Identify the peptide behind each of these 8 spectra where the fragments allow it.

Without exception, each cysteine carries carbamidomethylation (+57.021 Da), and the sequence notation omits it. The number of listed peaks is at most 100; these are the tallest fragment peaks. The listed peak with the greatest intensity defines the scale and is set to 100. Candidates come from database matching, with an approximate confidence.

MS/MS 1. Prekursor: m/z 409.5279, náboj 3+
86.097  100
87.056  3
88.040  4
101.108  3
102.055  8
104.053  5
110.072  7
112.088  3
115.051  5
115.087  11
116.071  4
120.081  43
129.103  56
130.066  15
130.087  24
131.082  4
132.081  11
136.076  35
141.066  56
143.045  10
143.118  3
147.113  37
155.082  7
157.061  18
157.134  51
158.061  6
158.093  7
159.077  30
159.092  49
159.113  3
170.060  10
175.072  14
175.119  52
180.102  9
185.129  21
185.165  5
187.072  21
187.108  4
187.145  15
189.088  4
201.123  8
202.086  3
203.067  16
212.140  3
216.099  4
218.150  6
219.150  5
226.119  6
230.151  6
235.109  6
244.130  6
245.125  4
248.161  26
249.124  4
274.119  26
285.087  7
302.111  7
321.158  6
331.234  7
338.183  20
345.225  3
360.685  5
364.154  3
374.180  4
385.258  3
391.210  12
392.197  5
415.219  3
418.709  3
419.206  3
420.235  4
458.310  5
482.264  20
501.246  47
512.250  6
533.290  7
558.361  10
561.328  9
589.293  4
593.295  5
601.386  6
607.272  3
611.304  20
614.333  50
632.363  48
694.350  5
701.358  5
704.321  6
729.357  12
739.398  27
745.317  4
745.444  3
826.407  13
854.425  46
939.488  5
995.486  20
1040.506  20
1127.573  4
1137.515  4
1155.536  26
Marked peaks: 147.11 -> y1+ +K; 248.16 -> y2+ +T; 482.26 -> y4+ +AY; 611.30 -> y5+ +E; 739.40 -> y6+ +K; 854.43 -> y7+ +D; 1040.51 -> y8+ +W; 1155.54 -> y9+ +D; 187.07 -> b2+ +AD; 745.32 -> b6+; 129.10 -> y1-H2O+; 130.09 -> y1-NH3+; 230.15 -> y2-H2O+; 116.07 -> y2-NH3++; 593.30 -> y5-H2O+; 418.71 -> y7-H2O++; 419.21 -> y7-NH3++; 1137.52 -> y9-H2O+; 364.15 -> b6-H2O++; 159.08 -> a2+; 88.04 -> imm(D); 101.11 -> imm(K); 102.06 -> imm(E); 136.08 -> imm(Y); 159.09 -> imm(W)
Candidates:
- ADWDKEAYTK, probability 99%
Calculated monoisotopic mass: 1225.5615 Da; Error: +0.3 ppm

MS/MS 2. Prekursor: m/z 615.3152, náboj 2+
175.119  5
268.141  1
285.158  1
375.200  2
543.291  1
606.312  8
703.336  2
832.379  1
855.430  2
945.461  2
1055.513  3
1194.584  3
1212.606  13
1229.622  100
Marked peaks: 175.12 -> y1+ +R; 375.20 -> y3+ +AE; 703.34 -> y6+ +QAE; 832.38 -> y7+ +E; 945.46 -> y8+ +L; 855.43 -> b7+; 1055.51 -> b9+ +AE; 268.14 -> b2-NH3+; 606.31 -> p-H2O++; 1229.62 -> p+
Candidates:
- QRLEQAEAER, probability 99%
Calculated monoisotopic mass: 1228.6160 Da; Error: -0.1 ppm

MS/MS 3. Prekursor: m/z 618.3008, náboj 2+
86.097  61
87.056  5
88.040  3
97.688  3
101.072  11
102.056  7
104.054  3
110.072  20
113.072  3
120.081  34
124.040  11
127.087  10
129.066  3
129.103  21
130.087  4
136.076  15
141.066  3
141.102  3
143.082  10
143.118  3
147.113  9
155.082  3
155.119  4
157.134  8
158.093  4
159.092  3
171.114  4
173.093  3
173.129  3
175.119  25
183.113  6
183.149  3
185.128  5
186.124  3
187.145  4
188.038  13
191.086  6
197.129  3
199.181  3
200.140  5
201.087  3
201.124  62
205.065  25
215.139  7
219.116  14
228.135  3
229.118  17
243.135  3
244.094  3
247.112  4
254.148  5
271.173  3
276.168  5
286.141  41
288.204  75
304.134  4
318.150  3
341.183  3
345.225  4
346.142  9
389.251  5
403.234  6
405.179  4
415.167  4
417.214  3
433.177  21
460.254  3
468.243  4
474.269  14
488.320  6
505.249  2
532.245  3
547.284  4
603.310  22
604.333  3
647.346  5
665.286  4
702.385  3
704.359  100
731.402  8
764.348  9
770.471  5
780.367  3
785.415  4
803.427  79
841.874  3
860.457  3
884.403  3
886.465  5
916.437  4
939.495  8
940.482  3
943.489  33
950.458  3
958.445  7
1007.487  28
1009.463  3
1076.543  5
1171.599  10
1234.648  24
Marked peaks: 175.12 -> y1+ +R; 288.20 -> y2+ +L; 403.23 -> y3+ +D; 474.27 -> y4+ +A; 603.31 -> y5+ +E; 704.36 -> y6+ +T; 803.43 -> y7+ +V; 950.46 -> y8+ +M[Oxidation]; 1007.49 -> y9+ +G; 229.12 -> b2+ +DL; 286.14 -> b3+ +G; 433.18 -> b4+ +M[Oxidation]; 532.25 -> b5+ +V; 158.09 -> y1-NH3+; 271.17 -> y2-NH3+; 785.42 -> y7-H2O+; 886.47 -> y8-CH4SO+; 943.49 -> y9-CH4SO+; 415.17 -> b4-H2O+; 468.24 -> b5-CH4SO+; 884.40 -> b9-CH4SO+; 88.04 -> a1+; 201.12 -> a2+; 405.18 -> a4+; 143.12 -> internal LG-CO; 171.11 -> internal LG; 173.09 -> internal EA-CO; 201.09 -> internal EA; 205.07 -> internal GM[Oxidation]; 219.12 -> internal M[Oxidation]V-CO; 247.11 -> internal M[Oxidation]V; 304.13 -> internal GM[Oxidation]V; 318.15 -> internal LGM[Oxidation]; 417.21 -> internal LGM[Oxidation]V; 86.10 -> imm(L/I); 102.06 -> imm(E); 104.05 -> imm(M)
Candidates:
- DLGM[Oxidation]VTEADLR, probability 98%
Calculated monoisotopic mass: 1234.5864 Da; Error: +0.6 ppm

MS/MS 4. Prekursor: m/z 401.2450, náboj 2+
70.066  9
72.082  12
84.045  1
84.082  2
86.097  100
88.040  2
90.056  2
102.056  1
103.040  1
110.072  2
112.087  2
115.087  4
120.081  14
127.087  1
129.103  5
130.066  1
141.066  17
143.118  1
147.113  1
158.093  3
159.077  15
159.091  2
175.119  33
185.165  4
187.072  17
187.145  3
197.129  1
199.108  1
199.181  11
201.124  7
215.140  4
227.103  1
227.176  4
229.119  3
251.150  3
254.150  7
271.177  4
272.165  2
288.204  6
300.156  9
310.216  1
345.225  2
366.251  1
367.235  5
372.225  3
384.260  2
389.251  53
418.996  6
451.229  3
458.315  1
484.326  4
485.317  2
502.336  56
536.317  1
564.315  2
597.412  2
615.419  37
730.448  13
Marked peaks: 175.12 -> y1+ +R; 288.20 -> y2+ +L; 389.25 -> y3+ +T; 502.34 -> y4+ +L; 615.42 -> y5+ +L; 730.45 -> y6+ +D; 187.07 -> b2+ +AD; 300.16 -> b3+ +L; 158.09 -> y1-NH3+; 271.18 -> y2-NH3+; 372.23 -> y3-NH3+; 484.33 -> y4-H2O+; 597.41 -> y5-H2O+; 159.08 -> a2+; 187.15 -> internal LT-CO; 197.13 -> internal LT-H2O; 199.18 -> internal LL-CO; 201.12 -> internal DL-CO; 215.14 -> internal LT; 227.18 -> internal LL; 229.12 -> internal DL; 86.10 -> imm(L/I); 88.04 -> imm(D); 112.09 -> imm(R-NH3)
Candidates:
- ADLLTLR, probability 90%
Calculated monoisotopic mass: 800.4756 Da; Error: -0.2 ppm

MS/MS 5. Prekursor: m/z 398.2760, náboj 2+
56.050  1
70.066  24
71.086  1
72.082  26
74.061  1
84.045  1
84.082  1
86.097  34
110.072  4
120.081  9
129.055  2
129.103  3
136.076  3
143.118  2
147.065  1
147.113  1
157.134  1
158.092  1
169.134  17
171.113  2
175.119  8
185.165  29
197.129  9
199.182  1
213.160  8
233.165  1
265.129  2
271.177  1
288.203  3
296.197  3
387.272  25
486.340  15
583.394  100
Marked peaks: 175.12 -> y1+ +R; 288.20 -> y2+ +I; 387.27 -> y3+ +V; 486.34 -> y4+ +V; 583.39 -> y5+ +P; 213.16 -> b2+ +VL; 158.09 -> y1-NH3+; 271.18 -> y2-NH3+; 185.17 -> a2+; 169.13 -> internal PV-CO; 197.13 -> internal PV; 296.20 -> internal PVV; 70.07 -> imm(P); 72.08 -> imm(V); 86.10 -> imm(L/I)
Candidates:
- VLPVVIR, probability 85%
- another sequence or form, probability 15%
Calculated monoisotopic mass: 794.5378 Da; Error: -0.5 ppm

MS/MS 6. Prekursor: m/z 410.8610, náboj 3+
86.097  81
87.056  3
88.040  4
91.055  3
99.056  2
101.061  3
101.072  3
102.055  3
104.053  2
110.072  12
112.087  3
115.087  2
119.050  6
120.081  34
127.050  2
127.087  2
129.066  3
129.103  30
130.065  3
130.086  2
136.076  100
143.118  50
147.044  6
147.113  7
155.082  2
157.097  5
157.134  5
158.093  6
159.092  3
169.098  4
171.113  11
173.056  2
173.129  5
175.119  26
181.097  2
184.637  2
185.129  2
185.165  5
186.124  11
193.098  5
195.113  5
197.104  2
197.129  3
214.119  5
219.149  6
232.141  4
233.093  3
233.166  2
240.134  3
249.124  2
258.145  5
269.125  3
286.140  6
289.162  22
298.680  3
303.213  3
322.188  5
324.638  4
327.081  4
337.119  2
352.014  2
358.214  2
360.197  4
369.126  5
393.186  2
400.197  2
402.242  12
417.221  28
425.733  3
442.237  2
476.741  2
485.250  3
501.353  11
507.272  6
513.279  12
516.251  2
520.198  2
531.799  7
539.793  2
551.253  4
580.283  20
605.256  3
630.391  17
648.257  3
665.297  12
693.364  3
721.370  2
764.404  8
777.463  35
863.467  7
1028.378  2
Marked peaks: nothing assigned
Candidates: not identified

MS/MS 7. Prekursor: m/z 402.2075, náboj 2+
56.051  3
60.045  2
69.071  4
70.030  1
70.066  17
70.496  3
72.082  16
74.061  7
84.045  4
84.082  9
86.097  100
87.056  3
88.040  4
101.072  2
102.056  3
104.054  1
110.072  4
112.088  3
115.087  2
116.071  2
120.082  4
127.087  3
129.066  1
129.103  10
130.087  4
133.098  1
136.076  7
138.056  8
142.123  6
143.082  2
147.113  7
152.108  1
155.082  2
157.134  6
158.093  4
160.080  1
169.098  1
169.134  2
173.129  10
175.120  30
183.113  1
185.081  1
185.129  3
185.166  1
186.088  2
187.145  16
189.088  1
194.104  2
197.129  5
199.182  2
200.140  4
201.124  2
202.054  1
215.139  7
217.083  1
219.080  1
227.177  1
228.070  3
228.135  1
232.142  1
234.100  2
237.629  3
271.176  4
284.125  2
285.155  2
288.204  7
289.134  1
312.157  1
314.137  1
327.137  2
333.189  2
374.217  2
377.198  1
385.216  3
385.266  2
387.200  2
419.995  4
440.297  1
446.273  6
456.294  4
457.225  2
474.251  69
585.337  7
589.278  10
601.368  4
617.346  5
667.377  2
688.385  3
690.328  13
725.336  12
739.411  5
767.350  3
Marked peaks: 175.12 -> y1+ +R; 377.20 -> y3+ +AM; 474.25 -> y4+ +P; 237.63 -> y4++; 589.28 -> y5+ +D; 690.33 -> y6+ +T; 215.14 -> b2+ +IT; 158.09 -> y1-NH3+; 289.13 -> y2-NH3+; 457.23 -> y4-NH3+; 197.13 -> b2-H2O+; 312.16 -> b3-H2O+; 187.15 -> a2+; 169.10 -> internal PA; 189.09 -> internal TD-CO; 217.08 -> internal TD; 284.13 -> internal DPA; 314.14 -> internal TDP; 70.07 -> imm(P); 74.06 -> imm(T); 86.10 -> imm(L/I); 88.04 -> imm(D); 104.05 -> imm(M); 112.09 -> imm(R-NH3)
Candidates:
- ITDPAMR, probability 80%
- another sequence or form, probability 20%

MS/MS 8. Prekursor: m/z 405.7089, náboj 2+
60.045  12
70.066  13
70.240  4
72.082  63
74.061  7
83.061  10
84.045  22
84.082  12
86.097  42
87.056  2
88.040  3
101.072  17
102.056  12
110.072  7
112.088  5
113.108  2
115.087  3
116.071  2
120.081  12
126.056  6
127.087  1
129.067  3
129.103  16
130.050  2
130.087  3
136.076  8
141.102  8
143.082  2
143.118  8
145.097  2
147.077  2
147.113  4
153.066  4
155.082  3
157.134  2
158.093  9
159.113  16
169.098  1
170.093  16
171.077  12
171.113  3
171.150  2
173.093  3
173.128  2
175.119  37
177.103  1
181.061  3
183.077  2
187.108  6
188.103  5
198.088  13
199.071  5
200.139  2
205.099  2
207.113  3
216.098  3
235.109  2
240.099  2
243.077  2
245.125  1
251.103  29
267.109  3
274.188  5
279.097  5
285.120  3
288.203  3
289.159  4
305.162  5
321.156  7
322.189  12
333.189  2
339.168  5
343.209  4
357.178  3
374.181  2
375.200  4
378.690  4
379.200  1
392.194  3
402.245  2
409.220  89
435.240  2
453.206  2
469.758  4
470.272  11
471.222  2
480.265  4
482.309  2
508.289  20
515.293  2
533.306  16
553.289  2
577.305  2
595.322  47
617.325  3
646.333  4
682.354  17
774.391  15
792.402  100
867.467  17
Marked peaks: 175.12 -> y1+ +R; 322.19 -> y2+ +F; 409.22 -> y3+ +S; 508.29 -> y4+ +V; 595.32 -> y5+ +S; 682.35 -> y6+ +S; 216.10 -> b2+ +QS; 158.09 -> y1-NH3+; 305.16 -> y2-NH3+; 392.19 -> y3-NH3+; 289.16 -> y5-H2O++; 198.09 -> b2-H2O+; 199.07 -> b2-NH3+; 285.12 -> b3-H2O+; 471.22 -> b5-H2O+; 101.07 -> a1+; 188.10 -> a2+; 60.05 -> imm(S); 72.08 -> imm(V); 84.05 -> imm(Q-NH3); 112.09 -> imm(R-NH3); 120.08 -> imm(F)
Candidates:
- QSSVSFR, probability 95%
Calculated monoisotopic mass: 809.4032 Da; Error: +0.1 ppm

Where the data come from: Derived from Enterobacter cloacae. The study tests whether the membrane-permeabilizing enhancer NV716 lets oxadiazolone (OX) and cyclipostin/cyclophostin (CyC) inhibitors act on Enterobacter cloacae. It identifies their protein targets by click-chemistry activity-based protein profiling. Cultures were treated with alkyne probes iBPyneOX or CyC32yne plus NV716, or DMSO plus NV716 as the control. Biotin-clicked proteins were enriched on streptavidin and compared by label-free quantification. Proteins were cut into peptides with trypsin. Instrument of acquisition: Q Exactive Plus. Fragment peaks have been charge-reduced to 1+ wherever their charge could be determined.